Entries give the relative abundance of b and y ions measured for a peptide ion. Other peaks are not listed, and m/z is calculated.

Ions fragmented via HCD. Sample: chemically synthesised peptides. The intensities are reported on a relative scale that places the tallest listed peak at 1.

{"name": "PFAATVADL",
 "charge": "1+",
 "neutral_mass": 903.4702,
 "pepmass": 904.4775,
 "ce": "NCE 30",
 "data": {"245.128": [0.430, "b2"], "316.166": [1.000, "b3"], "387.203": [0.680, "b4"], "488.250": [0.400, "b5"], "587.319": [0.140, "b6"], "658.356": [0.100, "b7"], "773.383": [0.140, "b8"]}}

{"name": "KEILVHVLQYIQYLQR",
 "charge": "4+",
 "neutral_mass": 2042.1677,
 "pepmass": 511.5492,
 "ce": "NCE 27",
 "data": {"175.119": [0.060, "y1"], "290.166": [0.050, "y4(2+)"], "303.178": [0.110, "y2"], "354.195": [0.030, "y5(2+)"], "360.724": [0.020, "b6(2+)"], "410.258": [0.030, "b7(2+)"], "416.262": [0.200, "y3"], "466.800": [0.070, "b8(2+)"], "530.829": [0.660, "b9(2+)"], "579.325": [0.570, "y4"], "583.381": [0.040, "b5"], "612.361": [1.000, "b10(2+)"], "668.903": [0.170, "b11(2+)"], "707.383": [0.640, "y5"], "732.932": [0.100, "b12(2+)"], "814.464": [0.020, "b13(2+)"], "819.509": [0.020, "b7"], "932.593": [0.040, "b8"], "1060.651": [0.030, "b9"], "1223.715": [0.030, "b10"]}}

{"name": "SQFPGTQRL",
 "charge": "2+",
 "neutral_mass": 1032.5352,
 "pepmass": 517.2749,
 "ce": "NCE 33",
 "data": {"132.102": [0.010, "y1"], "216.098": [0.730, "b2"], "288.203": [0.010, "y2"], "336.195": [0.230, "y6(2+)"], "363.166": [0.080, "b3"], "409.730": [0.060, "y7(2+)"], "416.262": [0.010, "y3"], "517.309": [0.040, "y4"], "574.331": [0.120, "y5"], "671.383": [1.000, "y6"], "818.452": [0.350, "y7"]}}

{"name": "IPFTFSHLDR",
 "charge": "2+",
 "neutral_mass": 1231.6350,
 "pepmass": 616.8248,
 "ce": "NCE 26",
 "data": {"175.119": [0.050, "y1"], "211.144": [0.380, "b2"], "290.146": [0.150, "y2"], "358.213": [0.020, "b3"], "403.230": [0.180, "y3"], "438.222": [0.030, "y7(2+)"], "459.260": [0.020, "b4"], "511.756": [0.100, "y8(2+)"], "540.289": [0.090, "y4"], "560.283": [1.000, "y9(2+)"], "627.321": [0.220, "y5"], "774.389": [0.260, "y6"], "875.437": [0.260, "y7"], "1022.505": [1.000, "y8"], "1058.531": [0.020, "b9"], "1119.558": [0.220, "y9"]}}

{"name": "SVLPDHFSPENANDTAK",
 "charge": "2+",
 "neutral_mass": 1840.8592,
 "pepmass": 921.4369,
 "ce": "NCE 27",
 "data": {"147.113": [0.067, "y1"], "187.108": [0.233, "b2"], "218.150": [0.078, "y2"], "300.192": [0.089, "b3"], "319.198": [0.122, "y3"], "434.225": [0.044, "y4"], "548.267": [0.044, "y5"], "619.305": [0.056, "y6"], "649.330": [0.100, "b6"], "665.805": [0.189, "y12(2+)"], "723.318": [0.011, "y13(2+)"], "733.348": [0.067, "y7"], "771.845": [1.000, "y14(2+)"], "796.399": [0.156, "b7"], "828.387": [0.389, "y15(2+)"], "877.921": [0.011, "y16(2+)"], "883.431": [0.133, "b8"], "959.443": [0.333, "y9"], "1046.475": [0.355, "y10"], "1109.526": [0.056, "b10"], "1193.543": [0.211, "y11"], "1223.569": [0.011, "b11"], "1294.606": [0.033, "b12"], "1330.602": [0.056, "y12"], "1408.649": [0.033, "b13"], "1445.629": [0.033, "y13"], "1523.676": [0.056, "b14"], "1542.682": [0.178, "y14"], "1695.761": [0.011, "b16"]}}

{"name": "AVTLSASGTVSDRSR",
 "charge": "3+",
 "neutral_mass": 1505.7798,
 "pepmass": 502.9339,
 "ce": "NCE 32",
 "data": {"171.113": [0.140, "b2"], "175.119": [0.030, "y1"], "209.630": [0.020, "y3(2+)"], "262.151": [0.020, "y2"], "272.160": [0.070, "b3"], "418.252": [0.080, "y3"], "439.228": [0.030, "y8(2+)"], "482.744": [0.130, "y9(2+)"], "518.263": [0.170, "y10(2+)"], "561.779": [0.890, "y11(2+)"], "618.321": [0.350, "y12(2+)"], "668.844": [1.000, "y13(2+)"], "718.379": [0.020, "y14(2+)"], "964.481": [0.020, "y9"]}}

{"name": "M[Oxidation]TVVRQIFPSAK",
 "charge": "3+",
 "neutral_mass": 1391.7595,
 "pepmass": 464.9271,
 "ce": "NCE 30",
 "data": {"147.113": [0.290, "y1"], "201.621": [0.060, "y4(2+)"], "218.150": [0.210, "y2"], "249.090": [0.090, "b2"], "275.155": [0.020, "y5(2+)"], "305.182": [0.150, "y3"], "348.159": [0.020, "b3"], "366.197": [0.020, "b6(2+)"], "402.235": [0.810, "y4"], "422.739": [0.010, "b7(2+)"], "473.777": [0.180, "y8(2+)"], "523.311": [0.670, "y9(2+)"], "549.303": [0.260, "y5"], "572.846": [1.000, "y10(2+)"], "623.369": [0.300, "y11(2+)"], "662.387": [0.010, "y6"], "731.387": [0.040, "b6"], "790.446": [0.010, "y7"]}}

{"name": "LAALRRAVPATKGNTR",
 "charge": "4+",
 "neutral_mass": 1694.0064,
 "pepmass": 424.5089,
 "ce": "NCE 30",
 "data": {"175.119": [0.030, "y1"], "185.128": [0.030, "b2"], "276.167": [0.040, "y2"], "284.524": [0.020, "b8(3+)"], "288.167": [0.080, "y5(2+)"], "338.690": [0.030, "y6(2+)"], "341.230": [0.030, "b6(2+)"], "376.748": [0.020, "b7(2+)"], "390.210": [0.090, "y3"], "422.735": [0.070, "y8(2+)"], "426.282": [0.220, "b8(2+)"], "435.942": [0.060, "b13(3+)"], "447.231": [1.000, "y4"], "474.809": [0.030, "b9(2+)"], "504.302": [0.050, "y14(3+)"], "510.327": [0.380, "b10(2+)"], "525.351": [0.030, "b5"], "527.981": [0.100, "y15(3+)"], "560.851": [0.450, "b11(2+)"], "575.326": [0.130, "y5"], "624.899": [0.060, "b12(2+)"], "676.374": [0.030, "y6"], "844.464": [0.010, "y8"]}}

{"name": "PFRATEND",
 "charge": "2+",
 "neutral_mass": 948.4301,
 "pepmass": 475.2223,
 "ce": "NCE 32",
 "data": {"134.045": [0.200, "y1"], "287.161": [0.140, "b5(2+)"], "351.682": [0.430, "b6(2+)"], "401.230": [0.240, "b3"], "408.704": [0.130, "b7(2+)"], "472.267": [0.130, "b4"], "573.314": [0.310, "b5"], "702.357": [1.000, "b6"], "705.316": [0.200, "y6"], "852.385": [0.440, "y7"]}}

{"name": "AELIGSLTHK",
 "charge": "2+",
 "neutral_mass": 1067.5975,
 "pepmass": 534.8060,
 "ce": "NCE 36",
 "data": {"147.113": [0.040, "y1"], "201.087": [1.000, "b2"], "284.172": [0.300, "y2"], "314.171": [0.390, "b3"], "321.682": [0.010, "y6(2+)"], "378.224": [0.050, "y7(2+)"], "385.219": [0.160, "y3"], "434.766": [0.020, "y8(2+)"], "498.303": [0.050, "y4"], "585.336": [0.100, "y5"], "642.357": [1.000, "y6"], "755.441": [0.490, "y7"], "868.525": [0.240, "y8"]}}

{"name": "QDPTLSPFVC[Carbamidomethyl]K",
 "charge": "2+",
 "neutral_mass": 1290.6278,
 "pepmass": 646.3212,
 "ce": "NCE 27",
 "data": {"147.113": [0.060, "y1"], "244.093": [0.470, "b2"], "307.143": [0.290, "y2"], "341.146": [0.020, "b3"], "406.212": [0.080, "y3"], "442.193": [0.020, "b4"], "524.778": [1.000, "y9(2+)"], "553.280": [0.030, "y4"], "555.277": [0.040, "b5"], "582.292": [0.030, "y10(2+)"], "642.309": [0.040, "b6"], "650.333": [0.630, "y5"], "737.365": [0.710, "y6"], "850.449": [0.230, "y7"], "951.497": [0.140, "y8"], "1048.550": [0.790, "y9"], "1163.577": [0.040, "y10"]}}